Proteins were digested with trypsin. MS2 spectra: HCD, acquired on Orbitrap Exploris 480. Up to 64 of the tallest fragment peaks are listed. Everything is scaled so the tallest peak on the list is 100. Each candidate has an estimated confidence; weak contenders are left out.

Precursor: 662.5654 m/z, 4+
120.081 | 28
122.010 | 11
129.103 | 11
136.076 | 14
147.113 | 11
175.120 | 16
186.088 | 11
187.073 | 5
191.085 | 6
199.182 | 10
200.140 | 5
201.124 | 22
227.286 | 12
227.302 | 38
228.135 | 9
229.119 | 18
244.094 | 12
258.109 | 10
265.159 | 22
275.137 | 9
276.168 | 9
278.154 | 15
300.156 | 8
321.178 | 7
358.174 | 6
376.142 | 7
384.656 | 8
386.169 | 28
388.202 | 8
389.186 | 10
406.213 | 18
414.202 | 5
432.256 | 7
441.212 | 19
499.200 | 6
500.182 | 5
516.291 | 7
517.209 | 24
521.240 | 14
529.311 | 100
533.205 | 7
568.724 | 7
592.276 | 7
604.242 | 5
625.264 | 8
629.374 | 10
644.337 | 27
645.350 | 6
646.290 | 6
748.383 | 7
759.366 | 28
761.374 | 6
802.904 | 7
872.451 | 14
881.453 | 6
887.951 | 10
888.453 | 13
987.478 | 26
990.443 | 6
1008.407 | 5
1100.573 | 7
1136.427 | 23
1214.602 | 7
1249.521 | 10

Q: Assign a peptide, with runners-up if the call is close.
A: MSEGQAM(ox)QAGELIANLDLDDPSAVR 98%

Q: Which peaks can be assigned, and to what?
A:
ion	m/z
y1	175.12
y4	432.26
y5	529.31
y5²⁺	265.16
y6	644.34
y7	759.37
y8	872.45
y9	987.48
y11	1214.60
b5	533.21
b6	604.24
b12	1249.52
a2	191.09
internal AGE	258.11
internal GEL	300.16
internal EGQA	386.17
internal ANLD	414.20

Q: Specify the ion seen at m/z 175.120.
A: The ion observed at m/z 175.120 is y1. It represents the last residue (R), charge 1+.